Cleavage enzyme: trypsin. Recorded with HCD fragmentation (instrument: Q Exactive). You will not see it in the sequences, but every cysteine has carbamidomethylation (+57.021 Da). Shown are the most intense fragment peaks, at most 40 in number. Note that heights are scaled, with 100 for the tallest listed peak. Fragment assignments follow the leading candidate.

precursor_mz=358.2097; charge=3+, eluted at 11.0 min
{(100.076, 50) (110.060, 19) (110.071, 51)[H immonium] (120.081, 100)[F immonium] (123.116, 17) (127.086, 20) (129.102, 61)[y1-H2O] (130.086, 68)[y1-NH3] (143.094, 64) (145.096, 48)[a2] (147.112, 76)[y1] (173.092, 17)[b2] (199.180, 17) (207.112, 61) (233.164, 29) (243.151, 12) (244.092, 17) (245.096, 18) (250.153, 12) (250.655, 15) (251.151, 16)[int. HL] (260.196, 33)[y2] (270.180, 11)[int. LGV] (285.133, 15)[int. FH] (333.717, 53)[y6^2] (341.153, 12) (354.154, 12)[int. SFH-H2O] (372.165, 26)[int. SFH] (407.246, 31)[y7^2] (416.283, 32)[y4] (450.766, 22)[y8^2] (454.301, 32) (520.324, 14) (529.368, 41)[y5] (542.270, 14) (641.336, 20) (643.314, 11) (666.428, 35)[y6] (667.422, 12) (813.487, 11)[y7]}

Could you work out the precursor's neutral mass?
1071.607 Da. Working: subtract the proton mass 1.00728 from the m/z, then multiply by 3.

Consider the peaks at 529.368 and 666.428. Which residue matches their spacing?
The gap equals 137.060 and corresponds to histidine (H), which has a residue mass of 137.059.

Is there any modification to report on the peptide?
Modifications to report: none.

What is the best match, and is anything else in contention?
{"ATSFHLGVLK": "confident, 99%"}

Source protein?
Developmentally-regulated GTP-binding protein 1 homolog (drg1, Q54HP3, Dictyostelium discoideum), residues 22 to 31.

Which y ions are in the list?
y1, y2, y4, y5, y6, y7 and y8.

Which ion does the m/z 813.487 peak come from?
Peak m/z 813.487 -> y7: the last 7 residues (FHLGVLK), charge 1+.

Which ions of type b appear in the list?
b2.